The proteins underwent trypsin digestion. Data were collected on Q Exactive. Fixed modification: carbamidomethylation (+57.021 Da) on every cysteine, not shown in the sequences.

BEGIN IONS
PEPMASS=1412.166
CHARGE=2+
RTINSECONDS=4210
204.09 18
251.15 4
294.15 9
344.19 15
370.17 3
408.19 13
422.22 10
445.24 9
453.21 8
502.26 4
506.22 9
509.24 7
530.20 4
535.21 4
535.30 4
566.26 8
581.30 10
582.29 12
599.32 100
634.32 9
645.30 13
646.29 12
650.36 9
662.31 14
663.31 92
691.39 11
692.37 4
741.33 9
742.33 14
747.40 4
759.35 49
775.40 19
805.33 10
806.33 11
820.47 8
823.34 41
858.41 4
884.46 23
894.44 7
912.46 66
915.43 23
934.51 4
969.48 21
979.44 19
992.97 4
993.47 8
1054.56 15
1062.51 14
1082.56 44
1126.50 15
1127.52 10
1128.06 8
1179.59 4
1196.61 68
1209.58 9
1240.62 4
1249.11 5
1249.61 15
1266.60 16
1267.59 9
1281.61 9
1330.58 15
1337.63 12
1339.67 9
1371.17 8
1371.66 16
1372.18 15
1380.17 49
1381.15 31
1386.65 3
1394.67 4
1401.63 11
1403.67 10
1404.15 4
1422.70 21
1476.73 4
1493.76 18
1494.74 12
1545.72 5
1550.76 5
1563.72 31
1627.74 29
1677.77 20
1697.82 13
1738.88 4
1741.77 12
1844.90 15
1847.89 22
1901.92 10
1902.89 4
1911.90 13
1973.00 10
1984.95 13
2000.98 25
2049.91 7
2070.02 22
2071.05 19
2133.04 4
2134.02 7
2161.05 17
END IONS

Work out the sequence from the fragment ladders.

The precursor ion (m/z 1412.166, charge 2+) has a neutral mass of 2822.317 Da.

Take water plus a proton (19.018) as the start and read the y series from the C-terminus:
y2 294.15: +275.13 = maybe F + Q, or K + M(+15.99); order not shown
y3 408.19: +114.04 = N
y4 509.24: +101.05 = T
y5 566.26: +57.02 = G
y6 663.31: +97.05 = P
y7 823.34: +160.03 = C(+57.02)
y? 979.44: +156.10 = maybe R, or G + V; order not shown
y? 1126.50: +147.06 = F
y? 1330.58: +204.08 = maybe F + G; order not shown
y? 1401.63: +71.05 = A
y? 1627.74: +226.11 = maybe E + P; order not shown
y? 1741.77: +114.03 = N
Remaining mass between the last y ion and MH+: 1081.55 = a gap that this step does not resolve

The b series is read from the N-terminus and starts from a proton (1.007):
b? 506.22: +505.21 = a gap that this step does not resolve
b? 662.31: +156.09 = maybe R, or G + V; order not shown
b? 775.40: +113.09 = L/I
b? 912.46: +137.06 = H
b? 969.48: +57.02 = G
b? 1082.56: +113.08 = L/I
b? 1196.61: +114.05 = N
b? 1422.70: +226.09 = maybe E + P; order not shown
b? 1550.76: +128.06 = maybe Q, or A + G; order not shown
b? 1697.82: +147.06 = F
b? 1844.90: +147.08 = F
b? 1901.92: +57.02 = G
b? 2000.98: +99.06 = V

b 1550.76 plus y 1330.58 differs from the neutral mass plus two protons by 57.01 = G

From these steps alone: [505.21 Da][156.09 Da]LHGLN[226.09 Da]AGFFGVCPGTN[275.13 Da]. Mass does not tell L from I, so L stands for either.

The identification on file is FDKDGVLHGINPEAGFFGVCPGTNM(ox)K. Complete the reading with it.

FDKD weighs 505.217, for the gap of 505.21.
GV weighs 156.090, for the gap of 156.09.
PE weighs 226.095, for the gap of 226.09.
M(ox)K weighs 275.130, for the gap of 275.13.
Its calculated mass is 2822.316 Da, and the precursor gives 2822.317.

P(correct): 0.99
Ion assignments: 599.32 (y6-64), 663.31 (y6), 1196.61 (b11), 912.46 (b8), 1380.17 (prec-64(2+)), 759.35 (y7-64), 1082.56 (b10), 823.34 (y7), 1563.72 (y15-64), 1627.74 (y15), 2000.98 (b19), 884.46 (a8), 915.43 (y9-64), 1847.89 (y18-64), 1422.70 (b13), 969.48 (b9), 1677.77 (y16-64), 775.40 (b7), 979.44 (y9), 2161.05 (b20), 1054.56 (a10), 1844.90 (b17), 1126.50 (y10), 1330.58 (y12), 344.19 (y3-64), 1062.51 (y10-64), 662.31 (b6), 1911.90 (y18), 645.30 (y6-18), 1697.82 (b16), 408.19 (y3), 1337.63 (y13-64), 1741.77 (y16), 646.29 (y6-17), 806.33 (y7-17), 1401.63 (y13), 422.22 (internal HGIN), 1403.67 (prec-17(2+)), 805.33 (y7-18), 1901.92 (b18), 1973.00 (a19), 506.22 (b4), 294.15 (y2), 634.32 (a6), 445.24 (y4-64), 1209.58 (y11-64), 566.26 (y5), 509.24 (y4), 894.44 (b8-18), 1550.76 (b15), 251.15 (internal LH), 858.41 (y8-64), 502.26 (y5-64), 1179.59 (b11-17), 1476.73 (b14-17), 370.17 (internal PGTN)